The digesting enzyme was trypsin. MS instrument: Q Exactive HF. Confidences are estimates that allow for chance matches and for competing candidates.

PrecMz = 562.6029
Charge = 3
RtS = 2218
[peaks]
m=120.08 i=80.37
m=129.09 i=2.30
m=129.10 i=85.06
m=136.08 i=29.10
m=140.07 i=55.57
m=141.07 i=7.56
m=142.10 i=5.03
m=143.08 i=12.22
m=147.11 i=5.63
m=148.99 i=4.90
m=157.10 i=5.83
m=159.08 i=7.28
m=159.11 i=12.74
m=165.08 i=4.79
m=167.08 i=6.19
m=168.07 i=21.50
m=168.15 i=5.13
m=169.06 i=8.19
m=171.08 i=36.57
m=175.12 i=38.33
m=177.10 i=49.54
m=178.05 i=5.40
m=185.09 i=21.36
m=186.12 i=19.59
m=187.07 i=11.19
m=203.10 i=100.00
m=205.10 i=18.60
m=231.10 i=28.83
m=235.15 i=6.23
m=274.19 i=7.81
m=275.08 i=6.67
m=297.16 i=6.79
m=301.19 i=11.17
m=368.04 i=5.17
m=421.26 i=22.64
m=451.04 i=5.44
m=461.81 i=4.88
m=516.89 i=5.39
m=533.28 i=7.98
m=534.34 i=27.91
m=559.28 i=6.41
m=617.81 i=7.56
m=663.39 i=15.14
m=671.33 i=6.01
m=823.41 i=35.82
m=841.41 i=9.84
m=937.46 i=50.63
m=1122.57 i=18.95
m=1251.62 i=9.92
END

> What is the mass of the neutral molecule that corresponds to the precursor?
Evaluating 3 × (m/z − 1.00728) gives 1684.787 Da.

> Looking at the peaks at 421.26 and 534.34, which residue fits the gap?
The interval measures 113.08 and matches leucine or isoleucine (L/I), residue mass 113.08.

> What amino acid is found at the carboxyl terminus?
R, arginine.

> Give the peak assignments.
| m/z | ion |
|---|---|
| 203.10 | a2 |
| 120.08 | Imm-F |
| 937.46 | y7 |
| 177.10 | internal GF-CO |
| 175.12 | y1 |
| 823.41 | y6 |
| 231.10 | b2 |
| 534.34 | y4 |
| 421.26 | y3 |
| 186.12 | internal GK |
| 1122.57 | y9 |
| 205.10 | internal GF |
| 663.39 | y5 |
| 187.07 | internal EG |
| 1251.62 | y10 |
| 169.06 | internal EG-H2O |
| 533.28 | y8 2+ |
| 274.19 | y2 |
| 617.81 | y10-NH3 2+ |
| 159.08 | internal EG-CO |
| 275.08 | internal NC(+57.02) |

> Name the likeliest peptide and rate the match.
TEGFEGKNC(+57.02)ELFVR
Match confidence: 99%

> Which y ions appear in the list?
y1, y2, y3, y4, y5, y6, y7, y8, y9 and y10.

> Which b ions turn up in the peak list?
b2.